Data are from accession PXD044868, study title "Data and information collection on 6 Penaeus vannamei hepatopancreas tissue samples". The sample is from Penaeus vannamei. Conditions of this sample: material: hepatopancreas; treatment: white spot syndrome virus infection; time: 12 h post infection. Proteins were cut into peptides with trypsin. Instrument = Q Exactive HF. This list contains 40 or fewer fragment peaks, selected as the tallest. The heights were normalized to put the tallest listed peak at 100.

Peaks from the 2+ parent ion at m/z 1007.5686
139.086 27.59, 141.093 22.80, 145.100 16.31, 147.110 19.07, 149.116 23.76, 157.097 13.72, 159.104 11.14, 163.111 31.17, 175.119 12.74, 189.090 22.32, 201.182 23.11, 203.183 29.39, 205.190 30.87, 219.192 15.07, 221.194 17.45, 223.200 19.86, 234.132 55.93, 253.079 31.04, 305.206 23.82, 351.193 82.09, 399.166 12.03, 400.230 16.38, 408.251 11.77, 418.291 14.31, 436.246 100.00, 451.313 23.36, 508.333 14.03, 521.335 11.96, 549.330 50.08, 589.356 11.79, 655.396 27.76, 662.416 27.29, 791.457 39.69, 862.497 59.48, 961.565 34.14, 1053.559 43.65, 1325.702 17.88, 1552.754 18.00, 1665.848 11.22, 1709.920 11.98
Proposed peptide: (+304.21)-MILEAVPWDFGK(+304.21) (99%)
PTMs: an iTRAQ 8-plex tag on the N-terminus and an iTRAQ 8-plex tag on K12 | Calculated mass: 2013.1219 Da | Share of listed intensity explained: 42% | Bond coverage: 9 of 11 | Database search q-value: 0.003 | Protein match: MAM domain-containing protein (C7M84_015675, A0A423SPZ7) | Location: 1357-1368 | Organism: Penaeus vannamei | Precursor neutral mass: 2013.123 Da | Order not shown by the fragments: P7-D9
Explained peaks: 399.166 [internal PWD]; 408.251 [a1]; 436.246 [b1]; 451.313 [y1]; 508.333 [y2]; 521.335 [a2]; 549.330 [b2]; 655.396 [y3]; 662.416 [b3]; 791.457 [b4]; 862.497 [b5]; 961.565 [b6]; 1053.559 [y6]